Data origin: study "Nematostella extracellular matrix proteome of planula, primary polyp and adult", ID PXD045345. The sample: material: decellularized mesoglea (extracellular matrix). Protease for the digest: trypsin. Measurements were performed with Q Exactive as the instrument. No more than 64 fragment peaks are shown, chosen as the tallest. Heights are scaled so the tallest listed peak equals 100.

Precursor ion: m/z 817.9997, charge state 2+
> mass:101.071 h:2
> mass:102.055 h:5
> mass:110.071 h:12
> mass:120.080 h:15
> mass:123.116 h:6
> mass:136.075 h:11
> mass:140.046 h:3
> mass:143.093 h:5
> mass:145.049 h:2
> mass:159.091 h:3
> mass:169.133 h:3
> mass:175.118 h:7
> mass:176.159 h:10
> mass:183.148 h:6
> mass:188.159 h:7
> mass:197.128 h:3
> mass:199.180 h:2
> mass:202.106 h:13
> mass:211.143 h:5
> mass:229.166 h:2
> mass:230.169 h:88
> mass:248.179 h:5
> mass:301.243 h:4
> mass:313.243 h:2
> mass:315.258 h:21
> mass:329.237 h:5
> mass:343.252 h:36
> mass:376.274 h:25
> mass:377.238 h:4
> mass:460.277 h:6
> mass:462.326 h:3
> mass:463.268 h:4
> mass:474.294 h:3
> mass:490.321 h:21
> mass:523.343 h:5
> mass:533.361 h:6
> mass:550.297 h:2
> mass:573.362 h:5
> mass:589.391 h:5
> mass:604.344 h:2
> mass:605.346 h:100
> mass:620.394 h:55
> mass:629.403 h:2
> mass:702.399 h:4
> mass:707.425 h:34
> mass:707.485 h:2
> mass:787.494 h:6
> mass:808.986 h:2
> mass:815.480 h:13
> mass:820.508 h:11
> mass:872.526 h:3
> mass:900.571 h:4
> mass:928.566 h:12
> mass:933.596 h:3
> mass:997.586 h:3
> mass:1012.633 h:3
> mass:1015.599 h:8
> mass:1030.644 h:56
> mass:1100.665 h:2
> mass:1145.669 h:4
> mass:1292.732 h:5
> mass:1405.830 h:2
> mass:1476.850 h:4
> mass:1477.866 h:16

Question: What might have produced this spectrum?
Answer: [TMT6plex]-LFDPLLSPFK[TMT6plex]
Certainty: 0.99

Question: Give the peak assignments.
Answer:
y1 376.274
y2 523.343
y3 620.394
y4 707.425
y5 820.508
y6 933.596
y7 1030.644
y8 1145.669
y9 1292.732
b1 343.252
b2 490.321
b3 605.346
b4 702.399
b5 815.480
b6 928.566
b7 1015.599
y7-H2O 1012.633
b7-H2O 997.586
a1 315.258
a2 462.326
a6 900.571
prec-H2O++ 808.986
internal PL-CO 183.148
internal PL 211.143
immonium F 120.080
tag ion 230.169

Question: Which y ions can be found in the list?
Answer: y1, y2, y3, y4, y5, y6, y7, y8 and y9.